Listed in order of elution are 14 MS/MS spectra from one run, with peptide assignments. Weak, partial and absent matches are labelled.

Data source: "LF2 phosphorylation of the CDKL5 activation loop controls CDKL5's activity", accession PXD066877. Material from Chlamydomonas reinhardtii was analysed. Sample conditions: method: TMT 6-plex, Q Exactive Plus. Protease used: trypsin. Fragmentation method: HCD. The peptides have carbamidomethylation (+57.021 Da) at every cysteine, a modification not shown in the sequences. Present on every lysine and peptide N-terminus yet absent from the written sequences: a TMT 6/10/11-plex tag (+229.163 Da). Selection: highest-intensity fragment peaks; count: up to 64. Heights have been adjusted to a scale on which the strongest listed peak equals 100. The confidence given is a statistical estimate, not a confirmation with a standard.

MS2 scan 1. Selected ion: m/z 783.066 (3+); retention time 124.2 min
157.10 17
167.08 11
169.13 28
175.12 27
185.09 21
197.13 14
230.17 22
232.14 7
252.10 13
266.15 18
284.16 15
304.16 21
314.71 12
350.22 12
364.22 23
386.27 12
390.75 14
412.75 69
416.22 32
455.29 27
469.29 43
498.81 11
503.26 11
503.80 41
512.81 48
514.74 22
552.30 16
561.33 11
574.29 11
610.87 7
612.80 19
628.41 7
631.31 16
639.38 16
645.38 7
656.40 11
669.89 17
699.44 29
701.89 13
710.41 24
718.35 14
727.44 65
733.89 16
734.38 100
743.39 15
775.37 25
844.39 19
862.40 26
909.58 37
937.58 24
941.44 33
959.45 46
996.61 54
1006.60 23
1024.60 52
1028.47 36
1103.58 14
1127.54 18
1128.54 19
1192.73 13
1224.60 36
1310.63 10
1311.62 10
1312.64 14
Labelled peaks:
157.10 → int. SP-CO
167.08 → int. SP-H2O
169.13 → int. PV-CO
175.12 → y1
185.09 → int. SP
197.13 → int. PV
230.17 → tag ion
232.14 → y2
266.15 → int. SPV-H2O
284.16 → int. SPV
364.22 → b6++
386.27 → b1
412.75 → b7++
416.22 → y4
469.29 → b8++
503.26 → y5
503.80 → b9-H2O++
512.81 → b9++
514.74 → y12-H3PO4++
561.33 → b10++
574.29 → y6
610.87 → b11++
612.80 → y14-H3PO4++
628.41 → a5
631.31 → y7
639.38 → b5-NH3
645.38 → b12-H3PO4++
656.40 → b5
699.44 → a6
710.41 → b6-NH3
718.35 → y8
727.44 → b6
733.89 → b13-H2O++
734.38 → b13-NH3++
775.37 → y9
844.39 → y10-H2O
862.40 → y10
909.58 → a8
937.58 → b8
941.44 → y11-H2O
959.45 → y11
996.61 → a9
1006.60 → b9-H2O
1024.60 → b9
1028.47 → y12-H3PO4
1127.54 → y13-H3PO4
1128.54 → y13-H3PO4 13C
1224.60 → y14-H3PO4
1311.62 → y15-H3PO4
1312.64 → y15-H3PO4 13C
Shortlist:
#1 RAGAAAPLSPVS(ph)PSGSGASPSGR isolated at M+1 | 99%
Stretches of unproven order: A2-A5, P20-S21

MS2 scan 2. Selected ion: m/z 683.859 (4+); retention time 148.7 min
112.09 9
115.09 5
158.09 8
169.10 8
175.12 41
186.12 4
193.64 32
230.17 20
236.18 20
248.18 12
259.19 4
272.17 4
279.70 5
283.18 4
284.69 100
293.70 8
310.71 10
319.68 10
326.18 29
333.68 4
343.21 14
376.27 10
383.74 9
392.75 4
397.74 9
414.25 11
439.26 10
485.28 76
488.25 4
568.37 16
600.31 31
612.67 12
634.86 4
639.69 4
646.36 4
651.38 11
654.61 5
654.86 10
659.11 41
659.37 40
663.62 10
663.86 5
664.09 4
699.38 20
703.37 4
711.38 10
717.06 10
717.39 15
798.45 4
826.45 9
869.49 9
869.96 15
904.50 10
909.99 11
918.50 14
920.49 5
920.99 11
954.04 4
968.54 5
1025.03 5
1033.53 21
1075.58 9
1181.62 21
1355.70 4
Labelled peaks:
112.09 → immonium R-NH3
158.09 → y1-NH3
169.10 → int. AP
175.12 → y1
193.64 → b1++
230.17 → tag ion
284.69 → b3-H3PO4++
326.18 → y3-NH3
333.68 → b3++
343.21 → y3
397.74 → b5-H3PO4++
414.25 → y4
485.28 → y5
488.25 → b6-H2O++
568.37 → b3-H3PO4
600.31 → y6
659.11 → prec-H3PO4++++
659.37 → prec-H3PO4++++ 13C
699.38 → y7
798.45 → y8
826.45 → y17++
869.49 → y9
869.96 → y18++
918.50 → b16-H3PO4++
920.49 → y19++
920.99 → y19++ 13C
1025.03 → y21-NH3++
1033.53 → y21++
1181.62 → y13
Shortlist:
#1 RLS(ph)PETSNLSRPGSAAVVDAAPAR isolated at M+1 | 99%
Stretches of unproven order: L2-S3, P4-E5, N8-R11, P12-A15, P22-A23

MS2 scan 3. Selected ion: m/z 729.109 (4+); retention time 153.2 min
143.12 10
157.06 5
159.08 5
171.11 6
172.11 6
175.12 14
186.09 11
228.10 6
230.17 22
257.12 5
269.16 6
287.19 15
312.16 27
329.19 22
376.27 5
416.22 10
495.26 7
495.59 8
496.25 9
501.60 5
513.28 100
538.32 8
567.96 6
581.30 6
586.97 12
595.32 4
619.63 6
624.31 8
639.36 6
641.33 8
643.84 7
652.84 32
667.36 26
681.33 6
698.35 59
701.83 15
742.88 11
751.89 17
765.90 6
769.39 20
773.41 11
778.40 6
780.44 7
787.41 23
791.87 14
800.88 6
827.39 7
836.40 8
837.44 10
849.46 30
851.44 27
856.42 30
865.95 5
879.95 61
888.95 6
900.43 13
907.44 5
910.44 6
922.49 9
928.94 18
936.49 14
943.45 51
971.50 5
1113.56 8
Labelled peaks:
143.12 → int. GL-CO
159.08 → int. SA
171.11 → int. GL
175.12 → y1
186.09 → int. QG
230.17 → tag ion
257.12 → int. AQG
287.19 → b1
312.16 → y3-NH3
329.19 → y3
416.22 → y4
495.26 → y5-H2O
496.25 → y5-NH3
513.28 → y5
538.32 → b4
595.32 → b10-H3PO4++
624.31 → y6-NH3
639.36 → a5
641.33 → y6
652.84 → b11-H3PO4++
667.36 → b5
681.33 → y7-NH3
698.35 → y7
701.83 → b11++
751.89 → b13-H3PO4++
769.39 → y8
780.44 → b6
787.41 → b14-H3PO4++
791.87 → b13-H2O++
800.88 → b13++
827.39 → b14-H2O++
836.40 → b14++
849.46 → b7-H3PO4
851.44 → b15-H3PO4++
856.42 → y9
879.95 → b16-H3PO4++
900.43 → b15++
928.94 → b16++
936.49 → b17-H3PO4++
943.45 → y10
1113.56 → y12
Shortlist:
#1 GPPGELS(ph)PSRDPTAQGLSSAGQPSPGR isolated at M+1 | 90%
#2 GPPGELSPS(ph)RDPTAQGLSSAGQPSPGR isolated at M+1 | 5%
Stretches of unproven order: P2-G4, S7-D11, P12-T13, P25-G26

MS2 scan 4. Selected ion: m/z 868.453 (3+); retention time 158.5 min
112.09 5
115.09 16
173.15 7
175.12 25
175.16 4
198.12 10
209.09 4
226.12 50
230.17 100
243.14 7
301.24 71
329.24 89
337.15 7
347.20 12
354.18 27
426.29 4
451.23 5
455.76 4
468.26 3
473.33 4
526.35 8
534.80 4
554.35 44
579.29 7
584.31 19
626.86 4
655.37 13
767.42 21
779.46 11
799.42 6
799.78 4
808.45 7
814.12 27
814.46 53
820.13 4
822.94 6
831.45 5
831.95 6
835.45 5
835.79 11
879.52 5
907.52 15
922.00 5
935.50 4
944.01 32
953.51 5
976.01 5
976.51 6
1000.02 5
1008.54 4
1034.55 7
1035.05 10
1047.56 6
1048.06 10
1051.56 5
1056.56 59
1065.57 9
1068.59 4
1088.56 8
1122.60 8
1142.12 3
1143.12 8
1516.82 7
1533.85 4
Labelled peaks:
112.09 → immonium R-NH3
175.12 → y1
230.17 → tag ion
301.24 → a1
329.24 → b1
347.20 → y3
354.18 → int. QPQ
426.29 → b2
451.23 → int. PQPQ
455.76 → y9-H3PO4++
526.35 → a3
534.80 → y11-H3PO4++
554.35 → b3
579.29 → int. PQPQQ
584.31 → y6-H3PO4
626.86 → y13-H3PO4++
779.46 → b5
799.42 → y16-H3PO4++
835.45 → prec-H3PO4+++
835.79 → prec-H3PO4+++ 13C
879.52 → a6
907.52 → b6
976.01 → y19-H3PO4++
976.51 → y19-H3PO4++ 13C
1068.59 → y11-H3PO4
1088.56 → y21-H3PO4++
Shortlist:
#1 VPQPQQPTM(ox)LAGTGIRPGT(ph)ATR isolated at M+1 | 90%
#2 VPQPQQPTM(ox)LAGTGIRPGTAT(ph)R isolated at M+1 | 5%
Stretches of unproven order: P4-Q5, P7-T19, A20-T21

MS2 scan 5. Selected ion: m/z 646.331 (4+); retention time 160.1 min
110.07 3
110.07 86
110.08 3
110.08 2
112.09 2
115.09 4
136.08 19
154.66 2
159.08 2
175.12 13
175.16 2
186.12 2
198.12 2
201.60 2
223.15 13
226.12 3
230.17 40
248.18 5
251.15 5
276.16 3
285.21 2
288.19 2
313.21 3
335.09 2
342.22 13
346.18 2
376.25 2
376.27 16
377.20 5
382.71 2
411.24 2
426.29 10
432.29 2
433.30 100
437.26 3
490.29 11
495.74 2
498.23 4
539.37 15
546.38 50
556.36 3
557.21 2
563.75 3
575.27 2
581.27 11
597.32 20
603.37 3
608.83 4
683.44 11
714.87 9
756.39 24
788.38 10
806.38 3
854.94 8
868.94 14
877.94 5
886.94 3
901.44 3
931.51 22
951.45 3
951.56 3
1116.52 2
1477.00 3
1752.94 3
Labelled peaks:
110.07 → immonium H
112.09 → immonium R-NH3
136.08 → immonium Y
198.12 → int. PQ-CO
223.15 → int. HI-CO
226.12 → int. PQ
230.17 → tag ion
251.15 → int. HI
342.22 → y4++
376.27 → y1
377.20 → b1
426.29 → b2-CH4SO
433.30 → y2
490.29 → b2
498.23 → int. DERP
539.37 → b3-CH4SO
546.38 → y3
603.37 → b3
683.44 → y4
788.38 → b12-H3PO4++
931.51 → b7-CH4SO
Shortlist:
#1 M(ox)LIYGGDERPDT(ph)PQHIGK isolated at M+1 | 80%
#2 something else | 20%

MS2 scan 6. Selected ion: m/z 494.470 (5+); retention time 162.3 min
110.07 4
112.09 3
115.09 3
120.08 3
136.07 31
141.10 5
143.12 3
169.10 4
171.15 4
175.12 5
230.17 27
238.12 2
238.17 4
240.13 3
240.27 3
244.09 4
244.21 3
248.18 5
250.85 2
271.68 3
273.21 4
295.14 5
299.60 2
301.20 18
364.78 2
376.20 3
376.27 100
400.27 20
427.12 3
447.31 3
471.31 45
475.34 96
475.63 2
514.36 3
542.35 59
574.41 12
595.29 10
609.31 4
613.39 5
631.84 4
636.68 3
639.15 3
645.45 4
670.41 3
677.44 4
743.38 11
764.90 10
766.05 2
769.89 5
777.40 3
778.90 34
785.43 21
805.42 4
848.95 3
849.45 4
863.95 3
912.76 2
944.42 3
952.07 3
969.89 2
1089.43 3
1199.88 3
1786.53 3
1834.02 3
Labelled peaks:
112.09 → immonium R-NH3
136.07 → immonium Y
141.10 → int. AP-CO
169.10 → int. AP
230.17 → tag ion
238.17 → y2++
240.13 → int. APA
244.09 → int. AGD
273.21 → a1
301.20 → b1
376.27 → y1
400.27 → b2
471.31 → b3
475.34 → y2
542.35 → b4
574.41 → y3
613.39 → b5
631.84 → b11++
645.45 → y4
670.41 → b6
743.38 → b14-H3PO4++
778.90 → b15-H3PO4++
785.43 → b7
Shortlist:
#1 AVAAAGDYTGRPGS(ph)APAAVVK isolated at M+1 | 95%
Stretches of unproven order: Y8-R11, P12-A17

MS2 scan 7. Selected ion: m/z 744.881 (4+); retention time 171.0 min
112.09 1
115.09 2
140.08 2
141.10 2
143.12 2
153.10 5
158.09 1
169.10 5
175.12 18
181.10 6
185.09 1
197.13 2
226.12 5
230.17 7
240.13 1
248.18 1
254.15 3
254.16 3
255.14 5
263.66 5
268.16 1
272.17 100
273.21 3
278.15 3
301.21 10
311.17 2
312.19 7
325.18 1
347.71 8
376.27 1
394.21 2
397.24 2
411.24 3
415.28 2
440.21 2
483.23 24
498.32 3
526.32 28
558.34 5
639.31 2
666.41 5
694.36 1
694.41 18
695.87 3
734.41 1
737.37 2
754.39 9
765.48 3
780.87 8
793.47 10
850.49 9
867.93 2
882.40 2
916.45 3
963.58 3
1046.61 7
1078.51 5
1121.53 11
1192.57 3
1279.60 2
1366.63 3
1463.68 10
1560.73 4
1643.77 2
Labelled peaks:
112.09 → immonium R-NH3
141.10 → int. PA-CO
158.09 → y1-NH3
169.10 → int. PA
175.12 → y1
185.09 → int. PS
226.12 → int. PQ
230.17 → tag ion
240.13 → int. APA
254.16 → y2-H2O
255.14 → y2-NH3
268.16 → int. PAV
272.17 → y2
273.21 → a1
301.21 → b1
311.17 → int. APAA
325.18 → int. PAVG
394.21 → int. PQPA
440.21 → int. PPSSA
483.23 → int. DPNR
498.32 → a3
526.32 → b3
666.41 → a5
694.41 → b5
737.37 → y6-NH3
754.39 → y6
765.48 → a6
793.47 → b6
850.49 → b7
867.93 → y18++
916.45 → y19++
963.58 → b8
1046.61 → b9-H3PO4
Shortlist:
#1 APQPAVGLT(ph)PPSSAPAAAAAADPNRDPR isolated at M+1 | 90%
Stretches of unproven order: P2-Q3, P4-A5, P11-D22, P23-D26

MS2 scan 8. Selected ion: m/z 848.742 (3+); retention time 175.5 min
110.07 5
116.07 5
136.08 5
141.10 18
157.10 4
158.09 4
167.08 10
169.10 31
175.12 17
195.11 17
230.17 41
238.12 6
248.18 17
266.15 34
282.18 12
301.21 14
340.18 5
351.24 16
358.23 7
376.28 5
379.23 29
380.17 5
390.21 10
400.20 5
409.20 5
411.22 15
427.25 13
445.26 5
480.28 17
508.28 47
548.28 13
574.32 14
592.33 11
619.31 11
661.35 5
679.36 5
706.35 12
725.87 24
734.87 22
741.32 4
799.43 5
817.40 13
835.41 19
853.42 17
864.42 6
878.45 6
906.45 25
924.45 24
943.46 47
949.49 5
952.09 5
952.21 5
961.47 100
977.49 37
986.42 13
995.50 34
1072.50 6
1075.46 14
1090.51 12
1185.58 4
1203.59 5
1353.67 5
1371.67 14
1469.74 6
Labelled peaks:
141.10 → int. AP-CO
158.09 → y1-NH3
169.10 → int. AP
175.12 → y1
195.11 → int. PP
230.17 → tag ion
266.15 → int. APP
282.18 → int. PAL
301.21 → b1
340.18 → int. LEP
358.23 → b2
379.23 → int. PPAL
390.21 → y4
411.22 → int. PALE
427.25 → b3-H2O
445.26 → b3
508.28 → int. PPALE
548.28 → y6
574.32 → b4-H2O
592.33 → b4
619.31 → y7
661.35 → b5-H2O
679.36 → b5
706.35 → y8
725.87 → y16-H2O++
734.87 → y16++
835.41 → b7-H3PO4
864.42 → y10
906.45 → b8-H3PO4
943.46 → y11-H2O
961.47 → y11
977.49 → b9-H3PO4
986.42 → b8-H2O
1072.50 → y12-H2O
1075.46 → b9
1090.51 → y12
1185.58 → y13-H2O
1203.59 → y13
1353.67 → y15-H2O
1371.67 → y15
Shortlist:
#1 AGSFSS(ph)SAAPPALEPSASAGTGASR isolated at M+1 | 85%
#2 AGSFSSS(ph)AAPPALEPSASAGTGASR isolated at M+1 | 5%
Stretches of unproven order: S6-A9, P11-A12, S16-A17, G20-T21, G22-S24

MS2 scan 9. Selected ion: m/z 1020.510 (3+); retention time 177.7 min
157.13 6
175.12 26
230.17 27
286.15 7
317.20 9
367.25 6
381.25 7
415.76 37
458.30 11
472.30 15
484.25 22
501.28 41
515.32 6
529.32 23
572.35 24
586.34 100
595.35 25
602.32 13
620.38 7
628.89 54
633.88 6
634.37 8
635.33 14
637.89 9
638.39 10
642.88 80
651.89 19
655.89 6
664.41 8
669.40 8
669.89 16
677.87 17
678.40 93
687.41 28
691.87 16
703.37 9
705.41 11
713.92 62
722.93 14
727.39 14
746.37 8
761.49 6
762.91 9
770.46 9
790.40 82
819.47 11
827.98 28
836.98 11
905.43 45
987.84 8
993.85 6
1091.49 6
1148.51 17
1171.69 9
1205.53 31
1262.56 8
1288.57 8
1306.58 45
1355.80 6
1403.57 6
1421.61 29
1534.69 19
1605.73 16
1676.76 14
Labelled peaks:
175.12 → y1
230.17 → tag ion
286.15 → y2-NH3
317.20 → b1
381.25 → b3++
415.76 → b4-H3PO4++
472.30 → b5-H3PO4++
484.25 → y4-NH3
501.28 → y4
529.32 → b6-H3PO4++
586.34 → b7-H3PO4++
602.32 → y5
635.33 → b7++
642.88 → b8-H3PO4++
678.40 → b9-H3PO4++
691.87 → b8++
703.37 → y6
713.92 → b10-H3PO4++
727.39 → b9++
761.49 → b3
762.91 → b10++
770.46 → b11-H3PO4++
790.40 → y7
827.98 → b12-H3PO4++
905.43 → y8
1091.49 → y10
1148.51 → y11
1171.69 → b7-H3PO4
1205.53 → y12
1288.57 → y13-H2O
1306.58 → y13
1355.80 → b9-H3PO4
1421.61 → y14
1534.69 → y15
1605.73 → y16
1676.76 → y17
Shortlist:
#1 SSKS(ph)LNNLAALDTGGADDSTTPTQR isolated at M+1 | 98%
Stretches of unproven order: S2-K3, S4-N7, A16-D17, P22-Q24

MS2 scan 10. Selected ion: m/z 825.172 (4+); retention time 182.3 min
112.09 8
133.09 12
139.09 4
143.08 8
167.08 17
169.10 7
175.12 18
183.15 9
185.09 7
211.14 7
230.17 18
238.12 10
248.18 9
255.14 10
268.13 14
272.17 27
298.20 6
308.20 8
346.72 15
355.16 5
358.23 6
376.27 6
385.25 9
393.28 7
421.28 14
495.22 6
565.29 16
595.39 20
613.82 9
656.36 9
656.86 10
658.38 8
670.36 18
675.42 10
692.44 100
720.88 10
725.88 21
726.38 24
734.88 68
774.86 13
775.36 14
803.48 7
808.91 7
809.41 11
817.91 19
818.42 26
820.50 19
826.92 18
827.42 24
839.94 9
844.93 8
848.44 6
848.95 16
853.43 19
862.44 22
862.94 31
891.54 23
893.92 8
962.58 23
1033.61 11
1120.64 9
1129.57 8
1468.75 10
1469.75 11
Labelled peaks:
112.09 → immonium R-NH3
143.08 → int. AA
167.08 → int. PS-H2O
169.10 → int. AP
175.12 → y1
183.15 → int. PL-CO
185.09 → int. PS
211.14 → int. PL
230.17 → tag ion
255.14 → y2-NH3
272.17 → y2
298.20 → y5++
308.20 → int. PPL
346.72 → y6++
358.23 → b1
385.25 → y3
421.28 → int. PPLL
565.29 → b9++
595.39 → y5
613.82 → b10++
658.38 → b4
670.36 → b11++
675.42 → y6-NH3
692.44 → y6
725.88 → b12-H2O++
726.38 → b12-H2O++ 13C
734.88 → b12++
803.48 → y7-NH3
817.91 → b14-H2O++
818.42 → b14-H2O++ 13C
820.50 → y7
826.92 → b14++
827.42 → b14++ 13C
853.43 → b15-H2O++
862.44 → b15++
862.94 → b15++ 13C
891.54 → y8
962.58 → y9
1033.61 → y10
1120.64 → y11
1129.57 → b9
1468.75 → b12
1469.75 → b12 13C
Shortlist:
#1 QGSRPGSTEPLEPSAPSTS(ph)SAAAQPPLLPR isolated at M+2 | 35%
#2 QGSRPGSTEPLEPSAPS(ph)TSSAAAQPPLLPR isolated at M+2 | 25%
#3 QGSRPGSTEPLEPSAPST(ph)SSAAAQPPLLPR isolated at M+2 | 20%
#4 QGSRPGSTEPLEPS(ph)APSTSSAAAQPPLLPR isolated at M+2 | 15%

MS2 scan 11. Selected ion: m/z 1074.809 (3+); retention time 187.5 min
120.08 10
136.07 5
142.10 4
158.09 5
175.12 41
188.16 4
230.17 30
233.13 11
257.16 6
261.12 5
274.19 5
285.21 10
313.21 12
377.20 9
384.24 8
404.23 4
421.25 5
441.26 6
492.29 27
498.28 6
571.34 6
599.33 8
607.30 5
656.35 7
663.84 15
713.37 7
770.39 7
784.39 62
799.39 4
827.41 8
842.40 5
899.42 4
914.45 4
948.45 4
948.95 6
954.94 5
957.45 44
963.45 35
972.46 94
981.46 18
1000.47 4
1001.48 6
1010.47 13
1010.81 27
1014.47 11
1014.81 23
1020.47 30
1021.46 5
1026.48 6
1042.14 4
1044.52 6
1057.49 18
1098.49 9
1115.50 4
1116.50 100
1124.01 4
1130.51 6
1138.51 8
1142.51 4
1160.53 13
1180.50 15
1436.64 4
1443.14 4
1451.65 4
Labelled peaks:
120.08 → immonium F
136.07 → immonium Y
158.09 → y1-NH3
175.12 → y1
230.17 → tag ion
257.16 → y2-NH3
274.19 → y2
377.20 → b1
384.24 → b2-CH4SO
404.23 → y3-NH3
421.25 → y3
441.26 → b3-CH4SO
492.29 → y4
498.28 → b4-CH4SO
599.33 → b5-CH4SO
607.30 → y10++
656.35 → b6-CH4SO
663.84 → y11++
713.37 → b7-CH4SO
770.39 → b8-CH4SO
784.39 → y6
827.41 → b9-CH4SO
842.40 → y16-H3PO4++
899.42 → y7
914.45 → b10-CH4SO
972.46 → y18-H3PO4++
1000.47 → y8
1001.48 → b11-CH4SO
1021.46 → y18++
1057.49 → y9
1116.50 → b12-CH4SO
1180.50 → b12
Shortlist:
#1 M(ox)AGGTGGGGSSDPYSGGSS(ph)LRGTDYEAFVR isolated at M+1 | 40%
#2 M(ox)AGGTGGGGSSDPYS(ph)GGSSLRGTDYEAFVR isolated at M+1 | 30%
#3 M(ox)AGGTGGGGSSDPYSGGS(ph)SLRGTDYEAFVR isolated at M+1 | 20%

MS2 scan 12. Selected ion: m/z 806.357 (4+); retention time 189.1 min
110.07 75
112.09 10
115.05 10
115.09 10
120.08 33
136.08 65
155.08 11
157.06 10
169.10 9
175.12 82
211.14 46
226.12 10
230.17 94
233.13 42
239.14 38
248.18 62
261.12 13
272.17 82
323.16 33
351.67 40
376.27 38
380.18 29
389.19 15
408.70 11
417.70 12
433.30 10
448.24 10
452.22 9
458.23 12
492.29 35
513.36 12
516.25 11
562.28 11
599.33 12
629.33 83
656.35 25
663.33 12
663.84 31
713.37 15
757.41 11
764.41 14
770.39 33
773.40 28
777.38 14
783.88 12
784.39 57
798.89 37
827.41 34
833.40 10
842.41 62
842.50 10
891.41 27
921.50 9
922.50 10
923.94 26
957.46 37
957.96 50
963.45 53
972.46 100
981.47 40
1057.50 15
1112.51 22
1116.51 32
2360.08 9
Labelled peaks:
112.09 → immonium R-NH3
120.08 → immonium F
136.08 → immonium Y
175.12 → y1
230.17 → tag ion
448.24 → b2
492.29 → y4
562.28 → b4
599.33 → b5-CH4SO
656.35 → b6-CH4SO
663.33 → b5
663.84 → y11++
713.37 → b7-CH4SO
770.39 → b8-CH4SO
777.38 → b7
784.39 → y6
798.89 → y15-H3PO4++
842.41 → y16-H3PO4++
891.41 → b9
923.94 → y17-H3PO4++
972.46 → y18-H3PO4++
1057.50 → y9
1116.51 → b12-CH4SO
Shortlist:
#1 M(ox)AGGTGGGGSSDPYSGGSS(ph)LRGTDYEAFVR isolated at M+1 | 70%
#2 M(ox)AGGTGGGGSSDPYSGGS(ph)SLRGTDYEAFVR isolated at M+1 | 30%

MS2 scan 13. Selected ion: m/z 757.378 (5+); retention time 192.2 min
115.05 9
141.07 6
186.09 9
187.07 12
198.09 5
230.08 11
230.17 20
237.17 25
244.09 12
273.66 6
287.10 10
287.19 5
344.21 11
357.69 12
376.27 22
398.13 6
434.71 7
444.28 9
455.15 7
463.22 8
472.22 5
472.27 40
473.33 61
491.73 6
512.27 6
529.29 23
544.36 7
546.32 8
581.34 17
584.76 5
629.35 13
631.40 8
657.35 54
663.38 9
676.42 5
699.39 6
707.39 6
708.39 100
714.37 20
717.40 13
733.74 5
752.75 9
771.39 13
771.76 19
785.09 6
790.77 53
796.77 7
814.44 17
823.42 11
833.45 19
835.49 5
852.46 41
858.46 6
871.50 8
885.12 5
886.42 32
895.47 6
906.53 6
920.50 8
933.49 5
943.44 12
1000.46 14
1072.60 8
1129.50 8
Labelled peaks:
115.05 → int. GG
186.09 → int. GQ
187.07 → int. GE
230.08 → int. GGD
230.17 → tag ion
237.17 → y2++
244.09 → int. GGE
287.10 → int. GGDG
287.19 → b1
344.21 → b2
376.27 → y1
444.28 → a3
472.27 → b3
473.33 → y2
512.27 → b4-NH3
529.29 → b4
544.36 → y3
629.35 → a5
631.40 → y4
657.35 → b5
663.38 → y11-H3PO4++
714.37 → b6
771.39 → b7
823.42 → y22+++
835.49 → y6
871.50 → y14-H3PO4++
885.12 → y25+++
886.42 → b8
906.53 → y7
920.50 → y14++
943.44 → b9
1000.46 → b10
1072.60 → y9-H3PO4
1129.50 → b11
Shortlist:
#1 GGQGQGGDGGEGGAGGGGATLDIFRPRPS(ph)AGFSAPK isolated at M+1 | 99%
Stretches of unproven order: G12-A14, G15-D22, I23-S29, G31-F32

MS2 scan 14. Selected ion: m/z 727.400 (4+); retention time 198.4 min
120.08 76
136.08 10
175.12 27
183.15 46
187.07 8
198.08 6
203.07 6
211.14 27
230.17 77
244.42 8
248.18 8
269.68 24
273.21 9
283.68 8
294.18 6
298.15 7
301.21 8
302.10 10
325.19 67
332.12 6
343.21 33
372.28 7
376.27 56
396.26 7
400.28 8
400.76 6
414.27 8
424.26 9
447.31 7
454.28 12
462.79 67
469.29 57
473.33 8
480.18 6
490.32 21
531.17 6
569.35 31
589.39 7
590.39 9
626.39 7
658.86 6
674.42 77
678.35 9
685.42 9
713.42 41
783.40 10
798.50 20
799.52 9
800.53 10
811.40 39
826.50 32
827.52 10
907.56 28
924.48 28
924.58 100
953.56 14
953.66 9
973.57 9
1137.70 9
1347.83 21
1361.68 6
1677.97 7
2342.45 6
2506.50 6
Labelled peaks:
120.08 → immonium F
183.15 → int. PI-CO
187.07 → int. EG
203.07 → int. SD
211.14 → int. PI
230.17 → tag ion
273.21 → a1
294.18 → int. VPP
301.21 → b1
302.10 → int. DEG
325.19 → int. PIN
372.28 → a2
376.27 → y1
400.28 → b2
414.27 → y5++
424.26 → int. VPIN
454.28 → y6-NH3++
462.79 → y6++
469.29 → b3-H3PO4
569.35 → y8++
674.42 → y10++
713.42 → b5-H3PO4
783.40 → a5
811.40 → b5
826.50 → b6-H3PO4
907.56 → y6-NH3
924.48 → b6
924.58 → y6
973.57 → b7-H3PO4
1137.70 → y8
1347.83 → y10
1361.68 → b11-H3PO4
Shortlist:
#1 AVS(ph)PFIFSDEGVPINVPPPTRK isolated at M+1 | 99%
Stretches of unproven order: S3-F5, F7-V12, P13-I14, N15-V16, P18-R21